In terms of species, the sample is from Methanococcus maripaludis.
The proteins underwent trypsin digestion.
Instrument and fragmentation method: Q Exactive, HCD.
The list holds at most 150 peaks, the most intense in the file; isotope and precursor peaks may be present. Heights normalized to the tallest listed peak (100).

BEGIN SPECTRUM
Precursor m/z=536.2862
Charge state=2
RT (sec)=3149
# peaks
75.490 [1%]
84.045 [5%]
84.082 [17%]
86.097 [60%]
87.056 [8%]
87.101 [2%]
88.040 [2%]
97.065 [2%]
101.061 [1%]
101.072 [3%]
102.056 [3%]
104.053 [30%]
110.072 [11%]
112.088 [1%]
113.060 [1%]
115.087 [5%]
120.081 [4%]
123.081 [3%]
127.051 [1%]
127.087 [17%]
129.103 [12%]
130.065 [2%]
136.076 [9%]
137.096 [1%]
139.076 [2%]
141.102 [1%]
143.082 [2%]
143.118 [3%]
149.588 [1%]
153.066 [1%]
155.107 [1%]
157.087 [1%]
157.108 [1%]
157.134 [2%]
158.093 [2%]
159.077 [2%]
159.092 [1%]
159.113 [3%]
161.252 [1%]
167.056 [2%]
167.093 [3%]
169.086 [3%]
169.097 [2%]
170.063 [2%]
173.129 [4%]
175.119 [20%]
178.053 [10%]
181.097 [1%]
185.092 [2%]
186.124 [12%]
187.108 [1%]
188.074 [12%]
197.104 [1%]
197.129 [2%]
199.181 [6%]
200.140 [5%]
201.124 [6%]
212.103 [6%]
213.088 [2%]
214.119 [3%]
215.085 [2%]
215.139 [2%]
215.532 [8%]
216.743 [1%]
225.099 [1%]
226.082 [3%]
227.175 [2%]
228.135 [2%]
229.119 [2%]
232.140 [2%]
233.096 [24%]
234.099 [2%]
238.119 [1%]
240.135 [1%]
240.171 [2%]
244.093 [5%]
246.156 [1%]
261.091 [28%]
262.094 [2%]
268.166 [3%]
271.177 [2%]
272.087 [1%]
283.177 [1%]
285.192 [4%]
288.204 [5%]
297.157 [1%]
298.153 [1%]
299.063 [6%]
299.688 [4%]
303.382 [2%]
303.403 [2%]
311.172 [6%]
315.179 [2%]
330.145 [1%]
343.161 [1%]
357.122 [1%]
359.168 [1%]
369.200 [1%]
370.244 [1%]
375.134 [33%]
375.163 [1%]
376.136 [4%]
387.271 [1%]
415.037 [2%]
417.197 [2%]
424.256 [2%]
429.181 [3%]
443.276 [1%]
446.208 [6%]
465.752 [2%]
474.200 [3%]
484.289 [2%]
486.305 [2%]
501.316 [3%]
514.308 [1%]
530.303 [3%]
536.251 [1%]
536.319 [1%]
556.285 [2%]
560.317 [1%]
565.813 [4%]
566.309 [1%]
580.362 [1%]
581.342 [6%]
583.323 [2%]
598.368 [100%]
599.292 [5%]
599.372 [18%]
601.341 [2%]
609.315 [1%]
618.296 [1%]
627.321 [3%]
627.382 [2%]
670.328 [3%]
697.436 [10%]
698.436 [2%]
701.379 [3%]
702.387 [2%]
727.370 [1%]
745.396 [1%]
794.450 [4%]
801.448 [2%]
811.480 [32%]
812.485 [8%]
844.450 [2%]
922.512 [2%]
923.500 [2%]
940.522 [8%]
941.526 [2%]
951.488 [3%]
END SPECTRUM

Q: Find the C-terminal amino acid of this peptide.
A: R, that is, arginine.

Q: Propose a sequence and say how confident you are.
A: MENVPNVLR
P(correct): 99%
Next best: none

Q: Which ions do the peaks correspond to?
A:
175.119 → y1
288.204 → y2
387.271 → y3
501.316 → y4
598.368 → y5
299.688 → y5++
697.436 → y6
811.480 → y7
940.522 → y8
261.091 → b2
375.134 → b3
474.200 → b4
157.108 → y1-H2O
158.093 → y1-NH3
271.177 → y2-NH3
370.244 → y3-NH3
484.289 → y4-NH3
581.342 → y5-NH3
794.450 → y7-NH3
922.512 → y8-H2O
923.500 → y8-NH3
357.122 → b3-H2O
233.096 → a2
446.208 → a4
186.124 → internal NV-CO
197.129 → internal VP
212.103 → internal PN
214.119 → internal NV
226.082 → internal EN-H2O
244.093 → internal EN
311.172 → internal NVP
343.161 → internal ENV
424.256 → internal PNVL
84.045 → E-H2O immonium
86.097 → L/I immonium
87.056 → N immonium
102.056 → E immonium
104.053 → M immonium
112.088 → R-NH3 immonium
87.101 → L/I immonium 13C
234.099 → a2 13C
262.094 → b2 13C
376.136 → b3 13C
599.372 → y5 13C
698.436 → y6 13C
812.485 → y7 13C
941.526 → y8 13C

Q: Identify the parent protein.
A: Nickel insertion protein (HNP92_001126, A0A7J9S4V1), residues 235 to 243 (shared; other genes: 5).

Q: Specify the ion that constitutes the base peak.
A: mz=598.368; ion=y5; description=the last 5 residues (PNVLR), charge 1+

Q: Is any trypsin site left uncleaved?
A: No, none.